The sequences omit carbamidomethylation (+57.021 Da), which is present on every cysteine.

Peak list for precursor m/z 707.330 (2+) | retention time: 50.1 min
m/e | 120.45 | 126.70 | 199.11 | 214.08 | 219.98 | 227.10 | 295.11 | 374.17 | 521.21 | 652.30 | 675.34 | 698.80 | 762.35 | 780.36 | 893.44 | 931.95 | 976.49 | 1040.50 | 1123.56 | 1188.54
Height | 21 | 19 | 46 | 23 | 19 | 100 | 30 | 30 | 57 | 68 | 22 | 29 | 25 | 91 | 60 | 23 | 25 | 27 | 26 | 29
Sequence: PEFM(+15.99)IQGGDFTR
Confidence: 0.80
Neutral mass: 1412.645 Da
Peak identities: {"y6": 652.30, "y7": 780.36, "y8": 893.44, "y9": 1040.50, "b2": 227.10, "b3": 374.17, "b4": 521.21, "b6": 762.35, "y9-CH4SO": 976.49, "a2": 199.11, "parent-NH3++": 698.80, "internal FM(+15.99)": 295.11}

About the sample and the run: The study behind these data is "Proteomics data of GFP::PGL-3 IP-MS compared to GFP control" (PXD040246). The sample comes from Caenorhabditis elegans. Conditions of this sample: material: embryos; treatment: heat stress (26 °C); extract: GFP-Trap immunoprecipitation. The protease used was trypsin. Precursors were fragmented using HCD; instrument: Orbitrap Exploris 480.